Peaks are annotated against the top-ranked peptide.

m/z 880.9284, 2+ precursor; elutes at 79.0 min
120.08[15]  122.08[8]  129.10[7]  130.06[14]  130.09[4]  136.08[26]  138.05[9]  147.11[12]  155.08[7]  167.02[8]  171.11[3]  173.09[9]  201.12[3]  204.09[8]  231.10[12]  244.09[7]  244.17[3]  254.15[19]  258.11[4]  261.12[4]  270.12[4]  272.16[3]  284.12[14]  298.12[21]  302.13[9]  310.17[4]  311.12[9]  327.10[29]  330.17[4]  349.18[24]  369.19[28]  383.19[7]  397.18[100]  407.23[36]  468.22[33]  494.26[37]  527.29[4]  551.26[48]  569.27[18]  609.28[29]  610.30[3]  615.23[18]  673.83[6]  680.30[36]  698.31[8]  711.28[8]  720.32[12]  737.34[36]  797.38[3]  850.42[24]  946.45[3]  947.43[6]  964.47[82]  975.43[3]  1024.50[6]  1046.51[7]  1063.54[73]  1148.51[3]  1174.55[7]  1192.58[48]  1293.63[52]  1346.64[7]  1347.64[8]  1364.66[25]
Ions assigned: 129.10: y1-H2O, 130.09: y1-NH3, 136.08: Y immonium, 147.11: y1, 155.08: int(AT-H2O), 171.11: int(VA), 173.09: int(AT), 231.10: int(TE), 244.09: int(QD), 254.15: int(VAT-H2O), 261.12: int(PY), 270.12: a2, 272.16: int(VAT), 284.12: int(ATE-H2O), 298.12: b2, 302.13: int(ATE), 310.17: y2, 330.17: int(TEV), 369.19: a3, 397.18: b3, 407.23: y3, 468.22: b4, 494.26: y4, 551.26: b5-H2O, 569.27: b5, 609.28: y5, 673.83: y12-H2O 2+, 680.30: b6-H2O, 698.31: b6, 720.32: y6-NH3, 737.34: y6, 797.38: b7, 850.42: y7, 946.45: y8-H2O, 947.43: y8-NH3, 964.47: y8, 1024.50: b9, 1046.51: y9-NH3, 1063.54: y9, 1192.58: y10, 1293.63: y11, 1346.64: y12-H2O, 1347.64: y12-NH3, 1364.66: y12
Candidate sequences:
- (-17.03)-QWVATEVNIQDSPYK, probability 99%
Mass error: +0.3 ppm
Bond coverage: 13 of 14
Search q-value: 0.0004
Taxon: Vibrio cholerae
Order taken from the database: Q1-W2

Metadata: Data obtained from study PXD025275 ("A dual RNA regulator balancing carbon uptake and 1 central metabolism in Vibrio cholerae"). Organism of origin: Vibrio cholerae O1 biovar El Tor str. N16961. Experimental condition: material: cell lysate immunoprecipitate; genotype: wild type with empty vector control; treatment: anti-FLAG pull-down; medium: LB; time: mid-log phase. Protein digestion was performed with trypsin. Spectra were acquired by HCD fragmentation; the instrument was Q Exactive Plus.